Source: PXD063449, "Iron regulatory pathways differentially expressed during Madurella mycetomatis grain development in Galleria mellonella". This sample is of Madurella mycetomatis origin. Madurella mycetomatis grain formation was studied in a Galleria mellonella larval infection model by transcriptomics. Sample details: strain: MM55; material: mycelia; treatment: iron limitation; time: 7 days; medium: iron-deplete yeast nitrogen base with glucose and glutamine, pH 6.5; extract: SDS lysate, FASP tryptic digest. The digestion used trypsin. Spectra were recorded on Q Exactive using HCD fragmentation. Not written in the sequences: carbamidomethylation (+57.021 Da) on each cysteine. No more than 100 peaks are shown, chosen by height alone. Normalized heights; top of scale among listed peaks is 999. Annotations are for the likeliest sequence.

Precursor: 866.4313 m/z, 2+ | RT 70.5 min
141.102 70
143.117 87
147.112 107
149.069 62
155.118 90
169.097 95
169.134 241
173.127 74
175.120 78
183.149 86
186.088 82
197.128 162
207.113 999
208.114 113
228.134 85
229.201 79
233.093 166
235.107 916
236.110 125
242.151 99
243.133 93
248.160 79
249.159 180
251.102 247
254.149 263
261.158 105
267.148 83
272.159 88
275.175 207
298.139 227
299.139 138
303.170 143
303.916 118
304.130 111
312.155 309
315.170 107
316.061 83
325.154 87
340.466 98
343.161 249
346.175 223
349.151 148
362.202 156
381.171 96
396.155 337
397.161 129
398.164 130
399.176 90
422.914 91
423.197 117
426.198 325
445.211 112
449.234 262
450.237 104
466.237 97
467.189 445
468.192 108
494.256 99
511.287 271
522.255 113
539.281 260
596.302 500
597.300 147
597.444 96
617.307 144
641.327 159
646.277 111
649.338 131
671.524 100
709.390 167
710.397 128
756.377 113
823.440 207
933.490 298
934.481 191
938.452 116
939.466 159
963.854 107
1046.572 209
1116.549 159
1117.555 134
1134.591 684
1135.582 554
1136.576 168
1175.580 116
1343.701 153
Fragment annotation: 147.112 -> y1 +K | 248.160 -> y2 +T | 362.202 -> y3 +N | 449.234 -> y4 +S | 596.302 -> y5 +F | 709.390 -> y6 +L | 938.452 -> y8 +DN | 235.107 -> b2 +AY | 467.189 -> b4-H2O | 207.113 -> a2 | 312.155 -> int(PVD) | 343.161 -> int(DNL) | 349.151 -> int(FSN) | 426.198 -> int(PVDN) | 539.281 -> int(PVDNL) | 208.114 -> a2 iso1 | 236.110 -> b2 iso1 | 450.237 -> y4 iso1 | 468.192 -> b4-H2O iso1 | 710.397 -> y6 iso1
Matches:
#1 AYYSLPVDNLFSNTK (almost certain)
Theoretical neutral mass: 1730.8516 Da | Matched intensity: 36% | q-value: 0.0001 | Protein's organism: Madurella mycetomatis | Observed mass: 1730.848 Da | Order not shown by the fragments: A1-Y2, Y3-V7, D8-N9